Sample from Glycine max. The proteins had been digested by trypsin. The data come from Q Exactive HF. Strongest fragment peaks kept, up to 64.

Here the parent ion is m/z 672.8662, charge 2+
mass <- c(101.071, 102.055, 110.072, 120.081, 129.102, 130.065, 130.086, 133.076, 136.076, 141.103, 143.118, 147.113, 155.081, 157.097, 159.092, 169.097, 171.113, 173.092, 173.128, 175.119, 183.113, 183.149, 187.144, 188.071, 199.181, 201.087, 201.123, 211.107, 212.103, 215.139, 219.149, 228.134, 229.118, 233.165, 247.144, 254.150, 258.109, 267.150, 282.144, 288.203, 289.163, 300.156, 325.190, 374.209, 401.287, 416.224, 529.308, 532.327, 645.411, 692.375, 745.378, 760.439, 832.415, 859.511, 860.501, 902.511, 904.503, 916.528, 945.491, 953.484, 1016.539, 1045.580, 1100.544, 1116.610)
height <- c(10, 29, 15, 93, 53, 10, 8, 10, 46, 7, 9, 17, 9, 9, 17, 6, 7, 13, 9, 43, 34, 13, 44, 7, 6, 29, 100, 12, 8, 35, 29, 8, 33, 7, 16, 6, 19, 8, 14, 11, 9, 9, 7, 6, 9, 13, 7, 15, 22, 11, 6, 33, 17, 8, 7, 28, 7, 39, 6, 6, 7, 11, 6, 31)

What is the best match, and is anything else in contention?
EVAEGVDIMLIR
Assignment confidence: almost certain
Close rivals: -

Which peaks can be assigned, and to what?
102.055 (a1), 175.119 (y1), 201.123 (a2), 211.107 (b2-H2O), 229.118 (b2), 258.109 (internal AEG), 282.144 (b3-H2O), 288.203 (y2), 300.156 (b3), 401.287 (y3), 532.327 (y4), 645.411 (y5), 760.439 (y6), 859.511 (y7), 916.528 (y8), 1045.580 (y9), 1116.610 (y10)

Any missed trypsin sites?
Count: 0.

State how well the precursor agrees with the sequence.
The m/z should be 672.8632 in theory, so the error is +4.4 ppm.